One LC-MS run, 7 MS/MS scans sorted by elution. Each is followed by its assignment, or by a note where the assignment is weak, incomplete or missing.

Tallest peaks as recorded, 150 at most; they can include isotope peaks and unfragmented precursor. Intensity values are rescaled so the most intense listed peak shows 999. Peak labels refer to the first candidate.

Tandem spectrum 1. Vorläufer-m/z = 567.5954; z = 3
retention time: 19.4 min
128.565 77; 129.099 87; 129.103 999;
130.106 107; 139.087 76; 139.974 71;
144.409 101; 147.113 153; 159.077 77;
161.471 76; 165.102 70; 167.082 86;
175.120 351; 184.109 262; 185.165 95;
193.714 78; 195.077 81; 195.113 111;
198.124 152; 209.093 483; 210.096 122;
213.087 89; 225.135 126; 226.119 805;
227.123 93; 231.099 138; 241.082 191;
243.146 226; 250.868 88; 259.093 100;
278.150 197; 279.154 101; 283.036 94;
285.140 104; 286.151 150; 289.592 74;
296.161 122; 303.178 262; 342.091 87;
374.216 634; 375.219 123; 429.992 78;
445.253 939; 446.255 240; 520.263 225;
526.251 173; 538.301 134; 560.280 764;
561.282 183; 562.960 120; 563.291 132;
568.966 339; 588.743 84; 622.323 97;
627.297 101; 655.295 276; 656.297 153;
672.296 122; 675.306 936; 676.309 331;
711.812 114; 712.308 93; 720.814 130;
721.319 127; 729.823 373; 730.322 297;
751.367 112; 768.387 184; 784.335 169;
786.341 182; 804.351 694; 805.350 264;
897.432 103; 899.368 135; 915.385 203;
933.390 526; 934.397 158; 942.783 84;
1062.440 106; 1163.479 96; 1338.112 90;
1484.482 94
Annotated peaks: 175.120 = y1 +R; 303.178 = y2 +Q; 374.216 = y3 +A; 445.253 = y4 +A; 560.280 = y5 +D; 675.306 = y6 +D; 804.351 = y7 +E; 933.390 = y8 +E; 1062.440 = y9 +E; 1163.479 = y10 +T; 729.823 = y13 2+ +PPT; 243.146 = b2 +NK; 538.301 = b5 +PPT; 768.387 = b7 +TE; 897.432 = b8 +E; 286.151 = y2-NH3; 786.341 = y7-H2O; 915.385 = y8-H2O; 672.296 = y12-H2O 2+; 720.814 = y13-H2O 2+; 225.135 = b2-H2O; 226.119 = b2-NH3; 622.323 = b6-NH3; 751.367 = b7-NH3; 195.113 = internal-PP; 213.087 = internal-TE-H2O; 231.099 = internal-TE; 241.082 = internal-EE-H2O; 259.093 = internal-EE; 278.150 = internal-PPT-H2O; 296.161 = internal-PPT; 526.251 = internal-PPTTE; 655.295 = internal-PPTTEE; 227.123 = b2-NH3 M+1; 375.219 = y3 M+1; 446.255 = y4 M+1; 561.282 = y5 M+1; 656.297 = internal-PPTTEE M+1; 676.309 = y6 M+1; 721.319 = y13-H2O 2+ M+1; 730.322 = y13 2+ M+1; 805.350 = y7 M+1; 934.397 = y8 M+1
Sequences that fit:
1. NKPPTTEEEDDAAQR: confident, 98%
Explained intensity: 67%
Backbone bonds with an ion: 11 of 14

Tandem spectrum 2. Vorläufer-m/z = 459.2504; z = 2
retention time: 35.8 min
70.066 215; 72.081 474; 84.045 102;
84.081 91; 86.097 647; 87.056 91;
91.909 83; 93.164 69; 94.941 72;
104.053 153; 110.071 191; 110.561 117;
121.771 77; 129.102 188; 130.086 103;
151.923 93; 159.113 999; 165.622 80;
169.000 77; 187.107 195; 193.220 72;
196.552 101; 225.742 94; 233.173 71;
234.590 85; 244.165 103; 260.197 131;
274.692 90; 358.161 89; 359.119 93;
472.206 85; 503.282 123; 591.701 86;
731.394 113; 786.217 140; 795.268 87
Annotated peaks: 260.197 = y2 +IK; 503.282 = y4 +EN; 731.394 = y6 +ID; 187.107 = b2 +SV; 129.102 = y1-H2O; 130.086 = y1-NH3; 159.113 = a2; 358.161 = internal-IDE; 359.119 = internal-DEN; 472.206 = internal-IDEN; 72.081 = imm. V; 84.045 = imm. E-H2O; 84.081 = imm. K-NH3; 86.097 = imm. L/I; 87.056 = imm. N
Sequences that fit:
1. SVIDENIK: fairly confident, 90%
Explained intensity: 62%
Backbone bonds with an ion: 3 of 7

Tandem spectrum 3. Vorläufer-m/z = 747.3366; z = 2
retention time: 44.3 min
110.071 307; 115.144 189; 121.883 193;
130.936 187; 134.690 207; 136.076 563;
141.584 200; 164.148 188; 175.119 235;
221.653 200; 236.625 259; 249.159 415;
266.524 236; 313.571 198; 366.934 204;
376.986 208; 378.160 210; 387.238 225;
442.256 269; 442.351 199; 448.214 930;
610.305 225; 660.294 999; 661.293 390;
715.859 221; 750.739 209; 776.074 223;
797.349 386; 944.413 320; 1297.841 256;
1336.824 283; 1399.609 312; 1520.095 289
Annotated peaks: 175.119 = y1 +R; 448.214 = y4 +TGD; 660.294 = y6 +PD; 797.349 = y7 +H; 944.413 = y8 +F; 249.159 = a2; 110.071 = imm. H; 136.076 = imm. Y; 661.293 = y6 M+1
Sequences that fit:
1. LYDSAFHPDTGDR: fairly confident, 90%
Explained intensity: 46%
Backbone bonds with an ion: 5 of 12

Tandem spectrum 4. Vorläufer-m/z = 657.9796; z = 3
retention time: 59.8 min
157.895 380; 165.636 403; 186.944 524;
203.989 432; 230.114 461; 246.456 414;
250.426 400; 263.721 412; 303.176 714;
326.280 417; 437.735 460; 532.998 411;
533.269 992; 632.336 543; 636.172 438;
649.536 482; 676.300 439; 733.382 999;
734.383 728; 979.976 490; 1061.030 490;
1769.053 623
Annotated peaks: 303.176 = y2 +QR; 533.269 = y4 +TE; 632.336 = y5 +V; 733.382 = y6 +T; 734.383 = y6 M+1
Sequences that fit:
1. DQQELPSDPTQTVTEQR: fairly confident, 90%
Explained intensity: 34%
Backbone bonds with an ion: 4 of 16

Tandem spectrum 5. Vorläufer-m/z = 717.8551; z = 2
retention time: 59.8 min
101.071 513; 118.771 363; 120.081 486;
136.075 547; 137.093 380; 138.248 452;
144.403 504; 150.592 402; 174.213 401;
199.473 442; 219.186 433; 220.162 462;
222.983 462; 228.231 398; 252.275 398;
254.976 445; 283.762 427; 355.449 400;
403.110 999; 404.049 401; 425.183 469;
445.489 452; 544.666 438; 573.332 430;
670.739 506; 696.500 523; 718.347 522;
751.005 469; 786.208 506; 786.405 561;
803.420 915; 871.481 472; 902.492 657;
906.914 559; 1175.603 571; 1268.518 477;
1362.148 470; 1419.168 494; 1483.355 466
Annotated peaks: 573.332 = y5; 803.420 = y7 +TE; 902.492 = y8 +V; 1175.603 = y10 +C(+57.02)L; 786.405 = y7-NH3; 403.110 = b3-NH3; 101.071 = a1
Sequences that fit:
1. QMC(+57.02)LVTENAQIK: fairly confident, 90%
Explained intensity: 24%
Backbone bonds with an ion: 4 of 11

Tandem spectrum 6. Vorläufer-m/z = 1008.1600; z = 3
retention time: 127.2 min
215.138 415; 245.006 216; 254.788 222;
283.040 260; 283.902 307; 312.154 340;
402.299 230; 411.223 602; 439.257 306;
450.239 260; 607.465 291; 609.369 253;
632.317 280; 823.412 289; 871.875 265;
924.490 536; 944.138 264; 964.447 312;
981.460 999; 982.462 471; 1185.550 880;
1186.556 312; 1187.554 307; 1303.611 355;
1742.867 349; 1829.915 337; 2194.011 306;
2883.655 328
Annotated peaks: 632.317 = y5; 981.460 = y8 +PHD; 1185.550 = y10 +GF; 823.412 = y14 2+; 1742.867 = y15 +P; 1829.915 = y16 +S; 312.154 = b3-H2O; 411.223 = b4-H2O; 215.138 = a2; 982.462 = y8 M+1; 1186.556 = y10 M+1; 1187.554 = y10 M+2
Sequences that fit:
1. EISVVYGTTENSPVTFIGFPHDNEELK: tentative, 60%

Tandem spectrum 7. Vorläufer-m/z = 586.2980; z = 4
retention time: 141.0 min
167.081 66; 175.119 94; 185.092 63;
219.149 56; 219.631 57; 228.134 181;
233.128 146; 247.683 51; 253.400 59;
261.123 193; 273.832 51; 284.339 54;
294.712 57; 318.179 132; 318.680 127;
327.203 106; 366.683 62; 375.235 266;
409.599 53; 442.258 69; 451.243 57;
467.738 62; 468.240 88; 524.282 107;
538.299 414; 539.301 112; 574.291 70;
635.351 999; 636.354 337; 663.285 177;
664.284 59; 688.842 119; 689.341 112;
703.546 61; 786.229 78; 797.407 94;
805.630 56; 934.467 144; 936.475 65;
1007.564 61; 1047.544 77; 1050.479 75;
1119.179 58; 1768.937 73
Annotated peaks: 175.119 = y1 +R; 375.235 = y3 +LS; 538.299 = y4 +Y; 635.351 = y5 +P; 318.179 = y5 2+; 228.134 = b2 +IN; 327.203 = b3 +V; 797.407 = b6 +FHW; 934.467 = b7 +H; 467.738 = b7 2+; 1047.544 = b8 +I; 524.282 = b8 2+; 688.842 = b11 2+ +VDD; 167.081 = internal-PS-H2O; 185.092 = internal-PS; 233.128 = internal-PY-CO; 261.123 = internal-PY; 574.291 = internal-HWHI; 539.301 = y4 M+1; 636.354 = y5 M+1; 689.341 = b11 2+ M+1
Sequences that fit:
1. INVFHWHIVDDPSFPYLSR: confident, 99%
Explained intensity: 71%
Backbone bonds with an ion: 10 of 18

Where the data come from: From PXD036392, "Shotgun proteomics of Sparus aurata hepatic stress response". The sample was taken from Sparus aurata. Sample details: material: liver; trial: overcrowding; time: 54 days. Protein cleavage by trypsin. Source instrument: Q Exactive.